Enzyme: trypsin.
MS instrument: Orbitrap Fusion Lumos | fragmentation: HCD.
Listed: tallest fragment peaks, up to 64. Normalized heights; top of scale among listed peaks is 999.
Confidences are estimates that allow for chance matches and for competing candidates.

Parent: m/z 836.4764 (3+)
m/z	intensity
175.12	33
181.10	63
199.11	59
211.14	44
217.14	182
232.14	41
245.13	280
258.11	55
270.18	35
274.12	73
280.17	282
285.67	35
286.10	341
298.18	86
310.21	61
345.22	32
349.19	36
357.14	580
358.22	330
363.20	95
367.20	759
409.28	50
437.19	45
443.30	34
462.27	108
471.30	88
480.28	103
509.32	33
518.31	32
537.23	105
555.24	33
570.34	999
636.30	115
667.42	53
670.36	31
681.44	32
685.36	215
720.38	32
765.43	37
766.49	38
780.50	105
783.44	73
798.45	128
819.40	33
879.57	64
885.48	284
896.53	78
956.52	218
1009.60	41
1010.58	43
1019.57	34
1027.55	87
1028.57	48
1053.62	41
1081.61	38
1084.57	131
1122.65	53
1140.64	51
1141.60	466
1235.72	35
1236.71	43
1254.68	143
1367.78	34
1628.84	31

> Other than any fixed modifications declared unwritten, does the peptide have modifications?
Yes, record propionamide on C9.

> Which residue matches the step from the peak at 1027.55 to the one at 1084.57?
The gap is 57.02, which matches glycine (G), residue mass 57.02.

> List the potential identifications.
{"MIILPLVVC(pam)SLIGGAASLDPGALGR": "90%"}

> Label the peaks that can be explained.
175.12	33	y1
181.10	63	unassigned
199.11	59	unassigned
211.14	44	internal LP
217.14	182	a2
232.14	41	y2
245.13	280	b2
258.11	55	unassigned
270.18	35	unassigned
274.12	73	internal VC(pam)
280.17	282	unassigned
285.67	35	y6²⁺
286.10	341	unassigned
298.18	86	unassigned
310.21	61	internal PLV
345.22	32	y3
349.19	36	unassigned
357.14	580	unassigned
358.22	330	b3
363.20	95	unassigned
367.20	759	unassigned
409.28	50	internal PLVV
437.19	45	unassigned
443.30	34	a4
462.27	108	unassigned
471.30	88	b4
480.28	103	unassigned
509.32	33	unassigned
518.31	32	unassigned
537.23	105	unassigned
555.24	33	unassigned
570.34	999	y6
636.30	115	unassigned
667.42	53	unassigned
670.36	31	internal PLVVC(pam)S
681.44	32	b6
685.36	215	y7
720.38	32	unassigned
765.43	37	unassigned
766.49	38	unassigned
780.50	105	b7
783.44	73	unassigned
798.45	128	y8
819.40	33	unassigned
879.57	64	b8
885.48	284	y9
896.53	78	unassigned
956.52	218	y10
1009.60	41	unassigned
1010.58	43	unassigned
1019.57	34	unassigned
1027.55	87	y11
1028.57	48	unassigned
1053.62	41	b9
1081.61	38	unassigned
1084.57	131	y12
1122.65	53	unassigned
1140.64	51	b10
1141.60	466	y13
1235.72	35	b11-H2O
1236.71	43	unassigned
1254.68	143	y14
1367.78	34	y15
1628.84	31	y17

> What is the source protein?
Neutral amino acid transporter B(0) (SLC1A5, Q15758), residues 102 to 126.

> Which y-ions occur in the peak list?
y1, y2, y3, y6, y7, y8, y9, y10, y11, y12, y13, y14, y15 and y17.

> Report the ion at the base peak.
m/z 570.34 is y6: the last 6 residues (PGALGR), charge 1+.

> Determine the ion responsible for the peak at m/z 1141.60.
At m/z 1141.60: y13, corresponding to the last 13 residues (GGAASLDPGALGR), charge 1+.